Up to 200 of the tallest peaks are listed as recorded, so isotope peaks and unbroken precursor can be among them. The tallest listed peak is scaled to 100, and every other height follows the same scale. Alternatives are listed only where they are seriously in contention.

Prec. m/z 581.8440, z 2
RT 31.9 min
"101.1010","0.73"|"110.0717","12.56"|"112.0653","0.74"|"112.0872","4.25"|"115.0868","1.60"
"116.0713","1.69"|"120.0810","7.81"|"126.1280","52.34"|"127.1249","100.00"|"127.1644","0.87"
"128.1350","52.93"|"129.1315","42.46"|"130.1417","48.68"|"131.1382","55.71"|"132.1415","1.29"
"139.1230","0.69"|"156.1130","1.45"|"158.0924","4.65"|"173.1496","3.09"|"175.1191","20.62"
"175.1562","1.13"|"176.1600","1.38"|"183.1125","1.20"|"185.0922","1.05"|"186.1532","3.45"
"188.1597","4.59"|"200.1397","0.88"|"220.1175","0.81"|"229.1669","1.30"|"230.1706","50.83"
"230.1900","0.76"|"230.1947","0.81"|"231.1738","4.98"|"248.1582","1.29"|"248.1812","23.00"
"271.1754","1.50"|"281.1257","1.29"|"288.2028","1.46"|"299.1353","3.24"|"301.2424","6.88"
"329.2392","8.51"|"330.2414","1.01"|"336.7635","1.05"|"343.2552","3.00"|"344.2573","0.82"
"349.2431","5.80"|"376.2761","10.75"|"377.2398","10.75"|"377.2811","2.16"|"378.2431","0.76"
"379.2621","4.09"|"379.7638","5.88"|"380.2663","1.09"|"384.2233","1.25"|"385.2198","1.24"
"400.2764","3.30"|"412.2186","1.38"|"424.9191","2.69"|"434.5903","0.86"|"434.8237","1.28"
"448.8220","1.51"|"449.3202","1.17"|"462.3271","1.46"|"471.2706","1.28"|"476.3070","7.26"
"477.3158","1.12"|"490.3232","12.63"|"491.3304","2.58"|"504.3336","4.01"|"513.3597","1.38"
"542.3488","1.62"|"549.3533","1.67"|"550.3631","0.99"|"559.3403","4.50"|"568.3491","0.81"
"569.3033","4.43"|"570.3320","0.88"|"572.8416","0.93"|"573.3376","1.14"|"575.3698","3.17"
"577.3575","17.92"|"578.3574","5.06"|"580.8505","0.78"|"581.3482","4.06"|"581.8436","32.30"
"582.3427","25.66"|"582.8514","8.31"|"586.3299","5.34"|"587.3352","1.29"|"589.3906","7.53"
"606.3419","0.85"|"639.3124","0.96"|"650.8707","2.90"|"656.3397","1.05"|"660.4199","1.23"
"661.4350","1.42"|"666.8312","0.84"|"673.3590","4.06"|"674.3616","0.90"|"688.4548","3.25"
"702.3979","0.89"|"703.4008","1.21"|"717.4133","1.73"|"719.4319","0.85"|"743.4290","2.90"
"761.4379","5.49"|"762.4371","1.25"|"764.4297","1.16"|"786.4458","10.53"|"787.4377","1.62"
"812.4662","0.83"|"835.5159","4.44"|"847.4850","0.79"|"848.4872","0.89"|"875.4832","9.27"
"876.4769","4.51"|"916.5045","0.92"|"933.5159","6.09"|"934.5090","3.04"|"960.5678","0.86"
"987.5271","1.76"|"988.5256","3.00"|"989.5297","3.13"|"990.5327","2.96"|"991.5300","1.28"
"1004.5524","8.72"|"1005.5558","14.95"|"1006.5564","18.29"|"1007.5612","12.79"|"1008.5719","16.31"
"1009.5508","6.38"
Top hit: (tmt)-FLSPSNLR (0.99)
Chemical formula: C50[13C]4H88N13[15N]O14
Calculated mass: 1161.6709 Da
Intensity explained: 68%
Cleavages seen: 6 of 7
Neutral mass: 1161.673 Da
Order not shown by the fragments: P4-S5
Ion assignments: 112.09 imm R-NH3, 120.08 imm F, 126.13 reporter, 127.12 reporter, 128.14 reporter, 129.13 reporter, 130.14 reporter, 131.14 reporter, 132.14 reporter M+1, 158.09 y1-NH3, 175.12 y1, 230.17 whole tag, 231.17 whole tag M+1, 271.18 y2-NH3, 281.13 int PSN-H2O, 288.20 y2, 299.14 int PSN, 349.24 a1, 377.24 b1, 378.24 b1 M+1, 385.22 y3-NH3, 412.22 int PSNL, 462.33 a2, 471.27 y4-H2O, 490.32 b2, 491.33 b2 M+1, 559.34 b3-H2O, 569.30 y5-NH3, 572.84 p-H2O²⁺, 573.34 p-H2O²⁺ M+1, 577.36 b3, 578.36 b3 M+1, 581.84 p²⁺, 582.34 p²⁺ M+1, 586.33 y5, 587.34 y5 M+1, 656.34 y6-NH3, 673.36 y6, 674.36 y6 M+1, 743.43 b5-H2O, 761.44 b5, 762.44 b5 M+1, 786.45 y7, 847.49 a6, 875.48 b6

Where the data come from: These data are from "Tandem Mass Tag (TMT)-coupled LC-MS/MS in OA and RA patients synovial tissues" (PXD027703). Sample: Homo sapiens. Sample details: run type: fraction series; material: synovial tissue; mixed groups: rheumatoid arthritis pools and osteoarthritis pools; extract: high pH reversed-phase peptide fraction. The peptides result from digestion with trypsin. Fragmentation: HCD; instrument: Q Exactive.